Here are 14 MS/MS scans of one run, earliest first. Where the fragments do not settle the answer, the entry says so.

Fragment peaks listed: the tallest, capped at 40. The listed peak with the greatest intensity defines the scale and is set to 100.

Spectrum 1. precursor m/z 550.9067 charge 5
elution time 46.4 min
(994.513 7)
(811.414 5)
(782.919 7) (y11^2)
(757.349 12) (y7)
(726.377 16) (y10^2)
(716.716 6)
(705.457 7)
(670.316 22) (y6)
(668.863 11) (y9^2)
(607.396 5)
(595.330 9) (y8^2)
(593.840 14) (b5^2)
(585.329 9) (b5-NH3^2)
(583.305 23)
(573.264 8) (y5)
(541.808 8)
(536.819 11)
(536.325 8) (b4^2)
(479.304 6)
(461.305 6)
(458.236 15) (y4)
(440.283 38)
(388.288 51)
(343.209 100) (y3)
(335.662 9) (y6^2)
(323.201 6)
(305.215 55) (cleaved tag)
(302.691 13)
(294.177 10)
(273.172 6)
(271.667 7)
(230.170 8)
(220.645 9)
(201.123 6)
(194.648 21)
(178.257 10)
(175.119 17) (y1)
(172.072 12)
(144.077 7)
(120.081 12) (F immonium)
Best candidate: (+304.21)-NGK(+304.21)YDLDFK(+304.21)SPDDPAR (0.99)

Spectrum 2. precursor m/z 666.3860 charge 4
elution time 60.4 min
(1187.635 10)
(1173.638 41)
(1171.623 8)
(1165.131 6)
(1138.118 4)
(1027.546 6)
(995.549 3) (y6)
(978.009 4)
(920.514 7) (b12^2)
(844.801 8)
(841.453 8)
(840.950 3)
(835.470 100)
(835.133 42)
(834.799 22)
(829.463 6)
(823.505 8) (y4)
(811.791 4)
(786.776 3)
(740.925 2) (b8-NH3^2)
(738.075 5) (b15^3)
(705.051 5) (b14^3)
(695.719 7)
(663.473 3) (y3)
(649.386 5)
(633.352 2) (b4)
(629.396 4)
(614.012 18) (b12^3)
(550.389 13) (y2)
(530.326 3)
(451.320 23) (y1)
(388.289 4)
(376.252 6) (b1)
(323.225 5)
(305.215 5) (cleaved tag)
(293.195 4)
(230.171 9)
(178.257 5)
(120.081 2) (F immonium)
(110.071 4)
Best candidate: (+304.21)-AGAEREFK(+304.21)GLGDC(+57.02)LVK(+304.21) (0.90)

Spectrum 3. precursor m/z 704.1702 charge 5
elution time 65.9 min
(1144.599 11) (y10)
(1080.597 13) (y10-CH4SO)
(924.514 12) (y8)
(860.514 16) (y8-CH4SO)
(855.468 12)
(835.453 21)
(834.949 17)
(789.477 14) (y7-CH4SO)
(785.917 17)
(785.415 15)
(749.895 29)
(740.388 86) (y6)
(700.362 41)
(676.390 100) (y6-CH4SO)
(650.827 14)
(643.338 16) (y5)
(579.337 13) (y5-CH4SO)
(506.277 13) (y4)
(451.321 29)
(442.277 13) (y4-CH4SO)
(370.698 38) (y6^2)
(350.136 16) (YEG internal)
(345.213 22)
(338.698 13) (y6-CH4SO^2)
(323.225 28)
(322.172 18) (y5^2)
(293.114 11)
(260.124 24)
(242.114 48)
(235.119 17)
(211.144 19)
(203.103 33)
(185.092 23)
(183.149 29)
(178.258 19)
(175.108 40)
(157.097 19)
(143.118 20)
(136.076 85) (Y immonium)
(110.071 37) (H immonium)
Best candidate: (+304.21)-TTGIVLDSGDGVTHNVPIYEGYALPHAIM(+15.99)R (0.60)

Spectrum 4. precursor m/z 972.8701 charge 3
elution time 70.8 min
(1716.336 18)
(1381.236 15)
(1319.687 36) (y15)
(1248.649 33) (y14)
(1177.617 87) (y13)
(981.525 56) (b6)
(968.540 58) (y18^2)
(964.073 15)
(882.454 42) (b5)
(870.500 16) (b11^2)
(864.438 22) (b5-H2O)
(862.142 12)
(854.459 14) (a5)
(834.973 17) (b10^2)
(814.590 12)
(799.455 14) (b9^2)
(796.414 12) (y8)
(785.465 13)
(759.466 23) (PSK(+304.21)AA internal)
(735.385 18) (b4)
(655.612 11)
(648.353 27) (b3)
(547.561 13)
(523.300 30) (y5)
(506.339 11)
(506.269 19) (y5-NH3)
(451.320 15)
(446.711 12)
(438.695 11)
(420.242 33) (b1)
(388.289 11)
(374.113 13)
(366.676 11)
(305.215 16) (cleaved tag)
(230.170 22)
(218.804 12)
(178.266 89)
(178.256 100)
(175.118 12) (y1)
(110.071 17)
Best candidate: (+304.21)-DIDSFVPSK(+304.21)AAPAAAAAMAPPGPR (0.90)

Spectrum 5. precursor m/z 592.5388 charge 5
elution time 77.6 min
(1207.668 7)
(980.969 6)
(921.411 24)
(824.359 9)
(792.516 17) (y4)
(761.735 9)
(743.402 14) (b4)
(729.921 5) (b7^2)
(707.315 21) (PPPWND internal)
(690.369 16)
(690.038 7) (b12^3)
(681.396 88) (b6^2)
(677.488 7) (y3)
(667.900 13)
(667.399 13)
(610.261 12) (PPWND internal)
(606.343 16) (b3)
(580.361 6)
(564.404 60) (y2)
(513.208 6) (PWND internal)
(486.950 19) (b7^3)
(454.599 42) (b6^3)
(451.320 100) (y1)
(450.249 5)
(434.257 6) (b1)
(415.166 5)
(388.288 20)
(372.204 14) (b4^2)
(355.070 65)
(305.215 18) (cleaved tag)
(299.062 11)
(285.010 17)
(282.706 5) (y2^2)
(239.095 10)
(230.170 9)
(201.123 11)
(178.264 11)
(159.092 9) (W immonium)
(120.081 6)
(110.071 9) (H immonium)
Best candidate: (+304.21)-ETAHWK(+304.21)PPPWNDVDILK(+304.21) (0.99)

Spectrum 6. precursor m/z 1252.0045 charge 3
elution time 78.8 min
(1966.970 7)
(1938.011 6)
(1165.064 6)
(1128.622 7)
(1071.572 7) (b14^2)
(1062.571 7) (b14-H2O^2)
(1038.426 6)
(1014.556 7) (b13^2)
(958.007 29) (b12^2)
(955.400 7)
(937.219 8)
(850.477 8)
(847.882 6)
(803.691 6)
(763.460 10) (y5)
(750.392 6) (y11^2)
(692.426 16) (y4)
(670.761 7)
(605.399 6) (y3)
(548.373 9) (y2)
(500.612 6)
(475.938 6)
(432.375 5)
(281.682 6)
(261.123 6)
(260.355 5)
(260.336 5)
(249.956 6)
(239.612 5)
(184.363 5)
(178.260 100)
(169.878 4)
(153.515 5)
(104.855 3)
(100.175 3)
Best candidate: (+304.21)-AK(+304.21)C(+57.02)ELSSSVQTDINLPYLTM(+15.99)DASGPK(+304.21) (0.90)

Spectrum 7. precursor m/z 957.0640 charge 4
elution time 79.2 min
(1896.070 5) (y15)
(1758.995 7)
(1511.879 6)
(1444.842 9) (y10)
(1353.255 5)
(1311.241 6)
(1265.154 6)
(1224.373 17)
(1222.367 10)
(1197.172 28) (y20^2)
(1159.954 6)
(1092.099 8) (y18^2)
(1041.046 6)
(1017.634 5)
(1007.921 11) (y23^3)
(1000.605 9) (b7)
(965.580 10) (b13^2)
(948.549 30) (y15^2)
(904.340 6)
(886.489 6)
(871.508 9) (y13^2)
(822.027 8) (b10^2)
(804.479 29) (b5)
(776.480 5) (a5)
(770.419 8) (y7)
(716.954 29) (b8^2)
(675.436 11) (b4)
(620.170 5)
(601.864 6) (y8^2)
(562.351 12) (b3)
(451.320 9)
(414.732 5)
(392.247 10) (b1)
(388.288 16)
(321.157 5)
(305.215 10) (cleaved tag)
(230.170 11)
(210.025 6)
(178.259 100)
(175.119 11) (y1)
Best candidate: (+304.21)-SLGIEPVK(+304.21)PIGTEPGPSILEK(+304.21)GPAELQR (0.90)

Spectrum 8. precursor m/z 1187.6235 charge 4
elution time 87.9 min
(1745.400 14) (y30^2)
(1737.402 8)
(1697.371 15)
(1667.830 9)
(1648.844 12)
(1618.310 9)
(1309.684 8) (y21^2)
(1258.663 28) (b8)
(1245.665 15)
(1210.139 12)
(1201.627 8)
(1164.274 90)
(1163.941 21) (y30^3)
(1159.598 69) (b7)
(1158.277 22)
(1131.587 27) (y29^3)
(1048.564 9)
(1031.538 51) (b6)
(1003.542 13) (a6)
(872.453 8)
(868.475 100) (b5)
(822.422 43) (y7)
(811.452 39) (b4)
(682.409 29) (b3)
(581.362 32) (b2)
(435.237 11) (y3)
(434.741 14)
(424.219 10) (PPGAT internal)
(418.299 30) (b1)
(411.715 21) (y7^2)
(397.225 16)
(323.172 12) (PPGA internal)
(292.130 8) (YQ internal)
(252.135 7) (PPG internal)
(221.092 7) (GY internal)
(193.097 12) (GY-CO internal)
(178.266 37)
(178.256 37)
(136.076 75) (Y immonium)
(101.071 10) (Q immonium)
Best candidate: (+304.21)-LYTEGYQVPPGATYTAIEAPK(+304.21)GEFGVYLVSDGSSRPYR (0.90)

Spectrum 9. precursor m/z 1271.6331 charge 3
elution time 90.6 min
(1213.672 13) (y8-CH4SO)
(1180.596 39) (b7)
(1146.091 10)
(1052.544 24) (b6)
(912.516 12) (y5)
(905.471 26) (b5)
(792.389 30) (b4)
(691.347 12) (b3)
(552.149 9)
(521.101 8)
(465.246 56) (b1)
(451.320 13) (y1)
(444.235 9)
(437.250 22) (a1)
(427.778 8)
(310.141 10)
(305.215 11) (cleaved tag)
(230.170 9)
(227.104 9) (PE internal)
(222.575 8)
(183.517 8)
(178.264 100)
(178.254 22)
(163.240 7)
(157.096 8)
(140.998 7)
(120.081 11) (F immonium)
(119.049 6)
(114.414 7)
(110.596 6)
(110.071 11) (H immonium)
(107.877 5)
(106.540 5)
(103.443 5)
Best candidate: (+304.21)-C(+57.02)PETLFQPSFIGMESAGIHETTYNSIM(+15.99)K(+304.21) (0.90)

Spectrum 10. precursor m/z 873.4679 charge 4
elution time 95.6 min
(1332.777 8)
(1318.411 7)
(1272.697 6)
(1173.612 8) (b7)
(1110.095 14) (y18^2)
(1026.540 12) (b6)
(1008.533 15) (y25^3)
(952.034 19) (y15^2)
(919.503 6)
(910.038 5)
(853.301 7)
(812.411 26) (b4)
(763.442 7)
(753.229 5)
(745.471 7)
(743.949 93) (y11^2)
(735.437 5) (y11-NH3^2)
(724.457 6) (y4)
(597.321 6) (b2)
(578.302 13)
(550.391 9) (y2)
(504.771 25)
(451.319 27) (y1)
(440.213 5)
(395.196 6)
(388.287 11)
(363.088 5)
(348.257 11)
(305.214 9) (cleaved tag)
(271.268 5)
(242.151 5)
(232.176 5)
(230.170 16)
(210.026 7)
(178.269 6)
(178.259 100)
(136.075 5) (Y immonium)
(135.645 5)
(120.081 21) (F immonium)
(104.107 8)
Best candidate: (+304.21)-YETNLTFVGC(+57.02)VGMLDPPRIEVASSVK(+304.21) (0.90)

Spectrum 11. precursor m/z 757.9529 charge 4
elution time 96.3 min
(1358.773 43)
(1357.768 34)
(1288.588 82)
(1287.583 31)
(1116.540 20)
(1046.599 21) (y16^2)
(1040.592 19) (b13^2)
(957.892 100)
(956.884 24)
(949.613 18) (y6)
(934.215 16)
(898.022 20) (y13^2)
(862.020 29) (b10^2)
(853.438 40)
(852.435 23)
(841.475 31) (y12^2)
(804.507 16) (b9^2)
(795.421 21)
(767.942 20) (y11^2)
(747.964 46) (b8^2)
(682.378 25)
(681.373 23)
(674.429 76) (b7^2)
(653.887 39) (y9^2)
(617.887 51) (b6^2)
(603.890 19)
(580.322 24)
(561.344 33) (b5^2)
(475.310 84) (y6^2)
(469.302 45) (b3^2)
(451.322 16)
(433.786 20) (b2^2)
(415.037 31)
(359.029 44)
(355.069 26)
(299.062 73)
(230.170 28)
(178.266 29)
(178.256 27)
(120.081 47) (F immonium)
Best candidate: (+304.21)-EK(+304.21)APSIIFIDELDAIGTK(+304.21)R (0.98)

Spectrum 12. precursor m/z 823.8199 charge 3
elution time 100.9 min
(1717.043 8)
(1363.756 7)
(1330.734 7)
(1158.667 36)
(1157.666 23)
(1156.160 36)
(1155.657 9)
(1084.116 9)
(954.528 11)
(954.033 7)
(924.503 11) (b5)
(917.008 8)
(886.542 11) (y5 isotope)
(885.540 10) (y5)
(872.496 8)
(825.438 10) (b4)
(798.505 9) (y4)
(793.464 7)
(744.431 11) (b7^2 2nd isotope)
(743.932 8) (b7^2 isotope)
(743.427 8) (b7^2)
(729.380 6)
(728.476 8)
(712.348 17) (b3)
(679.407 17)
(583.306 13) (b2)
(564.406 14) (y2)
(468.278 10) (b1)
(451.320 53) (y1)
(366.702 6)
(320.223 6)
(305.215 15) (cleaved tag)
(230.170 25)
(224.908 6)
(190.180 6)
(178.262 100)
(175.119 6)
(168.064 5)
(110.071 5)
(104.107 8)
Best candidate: (+304.21)-YDEIVK(+304.21)EVSAYIK(+304.21) (0.99)

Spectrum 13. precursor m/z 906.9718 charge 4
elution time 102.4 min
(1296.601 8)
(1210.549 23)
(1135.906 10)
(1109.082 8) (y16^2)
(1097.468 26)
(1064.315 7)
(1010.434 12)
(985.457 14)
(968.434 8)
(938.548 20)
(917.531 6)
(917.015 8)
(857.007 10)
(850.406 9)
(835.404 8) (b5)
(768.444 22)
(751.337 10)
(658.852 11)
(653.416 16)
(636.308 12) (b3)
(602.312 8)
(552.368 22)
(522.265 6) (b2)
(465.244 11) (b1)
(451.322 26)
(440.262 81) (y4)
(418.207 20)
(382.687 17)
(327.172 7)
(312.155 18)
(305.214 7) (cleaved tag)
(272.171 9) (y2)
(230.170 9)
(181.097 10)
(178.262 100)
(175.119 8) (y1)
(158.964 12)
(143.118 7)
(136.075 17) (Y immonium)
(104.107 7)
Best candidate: (+304.21)-C(+57.02)GNQAAIM(+15.99)ELDDTLK(+304.21)YSFLQFDPAPR (0.90)

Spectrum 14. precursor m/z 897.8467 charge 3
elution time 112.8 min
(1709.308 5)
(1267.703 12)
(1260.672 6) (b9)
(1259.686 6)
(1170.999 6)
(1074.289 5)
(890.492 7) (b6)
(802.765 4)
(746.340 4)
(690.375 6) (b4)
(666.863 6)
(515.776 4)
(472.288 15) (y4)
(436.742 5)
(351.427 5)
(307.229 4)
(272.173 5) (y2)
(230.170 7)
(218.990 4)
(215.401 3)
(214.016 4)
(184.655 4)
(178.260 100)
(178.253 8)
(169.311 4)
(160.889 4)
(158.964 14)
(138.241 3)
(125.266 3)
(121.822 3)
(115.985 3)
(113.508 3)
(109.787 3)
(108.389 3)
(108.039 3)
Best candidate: (+304.21)-QGAETVQELLEVAK(+304.21)DSIPR (0.90)

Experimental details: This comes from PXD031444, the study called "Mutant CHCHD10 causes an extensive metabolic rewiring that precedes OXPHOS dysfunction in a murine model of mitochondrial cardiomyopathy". The biological source of the sample is Mus musculus. Recorded for this sample: material: heart. Enzyme used for proteolysis: trypsin. MS/MS on Orbitrap Fusion Lumos, fragmentation by HCD.